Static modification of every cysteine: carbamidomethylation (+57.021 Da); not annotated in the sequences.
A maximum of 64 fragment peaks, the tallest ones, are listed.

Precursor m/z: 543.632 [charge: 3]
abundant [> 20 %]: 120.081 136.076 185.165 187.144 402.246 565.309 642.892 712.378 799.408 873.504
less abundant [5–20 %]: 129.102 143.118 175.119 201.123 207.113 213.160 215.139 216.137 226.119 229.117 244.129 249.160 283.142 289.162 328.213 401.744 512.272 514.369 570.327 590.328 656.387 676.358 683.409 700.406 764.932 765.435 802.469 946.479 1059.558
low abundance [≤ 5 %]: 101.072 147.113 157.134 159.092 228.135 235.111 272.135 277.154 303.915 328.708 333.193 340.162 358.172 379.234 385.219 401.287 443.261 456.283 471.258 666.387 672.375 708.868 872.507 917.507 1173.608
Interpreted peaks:
imm. F: 120.081
imm. Y: 136.076
y1: 175.119
a2: 185.165
b2: 213.160
internal NI: 228.135
internal DK: 244.129
y2-NH3: 272.135
b5-NH3²⁺: 277.154
y2: 289.162
internal DKN: 358.172
y3-NH3: 385.219
y3: 402.246
b4: 456.283
internal DKNI: 471.258
y4: 565.309
b5: 570.327
b6-NH3: 666.387
b6: 683.409
y11²⁺: 708.868
y5: 712.378
y6: 799.408
b8: 917.507
y7: 946.479
y8: 1059.558
y9: 1173.608
Sequences that fit:
#1 LVDKNIFSFYLNR: confident
Mods: none
Bonds covered: 10 of 12
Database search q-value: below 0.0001
Stretches of unproven order: L1-V2, D3-K4

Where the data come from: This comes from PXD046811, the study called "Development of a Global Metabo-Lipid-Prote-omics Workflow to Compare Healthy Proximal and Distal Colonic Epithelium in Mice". Sample source (organism): Mus musculus. Experimental condition: genotype: wild type; health: healthy. The proteins had been digested by trypsin. Acquired on Q Exactive HF-X with HCD.